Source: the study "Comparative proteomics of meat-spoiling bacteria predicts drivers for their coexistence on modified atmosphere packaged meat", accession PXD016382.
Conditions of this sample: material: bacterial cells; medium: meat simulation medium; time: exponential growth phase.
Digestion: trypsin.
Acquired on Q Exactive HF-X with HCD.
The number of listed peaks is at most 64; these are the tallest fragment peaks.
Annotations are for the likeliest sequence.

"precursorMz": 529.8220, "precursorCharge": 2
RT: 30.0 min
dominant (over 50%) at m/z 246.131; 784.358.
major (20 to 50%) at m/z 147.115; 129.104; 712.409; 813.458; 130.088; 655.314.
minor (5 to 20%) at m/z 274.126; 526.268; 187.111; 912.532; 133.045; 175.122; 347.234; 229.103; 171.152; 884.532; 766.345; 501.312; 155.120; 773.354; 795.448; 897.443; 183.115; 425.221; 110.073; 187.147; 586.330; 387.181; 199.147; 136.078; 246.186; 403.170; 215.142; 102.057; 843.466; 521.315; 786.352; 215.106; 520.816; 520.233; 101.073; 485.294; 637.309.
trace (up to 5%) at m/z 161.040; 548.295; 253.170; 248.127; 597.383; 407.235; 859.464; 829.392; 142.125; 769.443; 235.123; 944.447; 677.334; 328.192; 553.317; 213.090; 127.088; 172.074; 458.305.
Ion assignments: 147.115 (y_1+), 129.104 (y_1-H2O+), 712.409 (b_6+), 813.458 (b_7+), 130.088 (y_1-NH3+), 912.532 (b_8+), 347.234 (y_3+), 884.532 (a_8+), 795.448 (b_7-H2O+), 246.186 (y_2+), 102.057 (imm E), 521.315 (p-NH3++), 520.816 (p-H2O++), 253.170 (b_2-NH3+), 597.383 (b_5+), 407.235 (b_7++), 328.192 (int(EVV))
Top hit: IREVVDTVK
Confidence in the match: almost certain
PTMs: none
Elemental formula: C46H83N13O15
Precursor error: +15.4 ppm
Explained intensity: 33%
Cleavages seen: 4 of 8
Protein match: Small ribosomal subunit protein uS13 (rpsM, A0A1D2JVK1)
Position in protein: 56-64
Probably mixed in: C(+57.02)LEETSYR/2 at m/z 529.24, with 175.122 (y_1+), 274.126 (b_2+), 403.170 (b_3+), 425.221 (y_3+), 526.268 (y_4+), 655.314 (y_5+), 784.358 (y_6+), 897.443 (y_7+)